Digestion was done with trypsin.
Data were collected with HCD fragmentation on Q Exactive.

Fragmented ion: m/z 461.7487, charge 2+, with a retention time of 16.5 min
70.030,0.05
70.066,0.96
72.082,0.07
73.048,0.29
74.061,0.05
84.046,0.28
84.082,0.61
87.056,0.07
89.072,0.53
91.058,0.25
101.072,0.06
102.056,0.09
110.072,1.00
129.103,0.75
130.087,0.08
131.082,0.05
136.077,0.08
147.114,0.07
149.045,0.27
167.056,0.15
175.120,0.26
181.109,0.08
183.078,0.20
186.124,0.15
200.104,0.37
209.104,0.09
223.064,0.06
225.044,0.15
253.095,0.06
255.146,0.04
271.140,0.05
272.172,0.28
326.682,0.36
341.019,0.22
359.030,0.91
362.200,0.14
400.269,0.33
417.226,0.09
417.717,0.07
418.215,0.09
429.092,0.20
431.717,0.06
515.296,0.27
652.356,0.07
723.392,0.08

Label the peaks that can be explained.
immonium P at 70.07 | immonium Q-NH3 at 84.05 | immonium K-NH3 at 84.08 | immonium Q at 101.07 | immonium H at 110.07 | y1 at 175.12 | internal AH-CO at 181.11 | b2-NH3 at 183.08 | b2 at 200.10 | internal AH at 209.10 | internal HD at 253.10 | y2-NH3 at 255.15 | b3 at 271.14 | y2 at 272.17 | y5^2 at 326.68 | y6^2 at 362.20 | y3 at 400.27 | y7-H2O^2 at 417.23 | y7-NH3^2 at 417.72 | y4 at 515.30 | y5 at 652.36 | y6 at 723.39

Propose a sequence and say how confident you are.
AQAHDKPR (0.99)

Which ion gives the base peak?
m/z 110.072 represents immonium H, namely the immonium ion of histidine.

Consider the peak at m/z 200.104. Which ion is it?
The peak at m/z 200.104 is b2: the first 2 residues (AQ), charge 1+.

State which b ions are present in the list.
b2 and b3.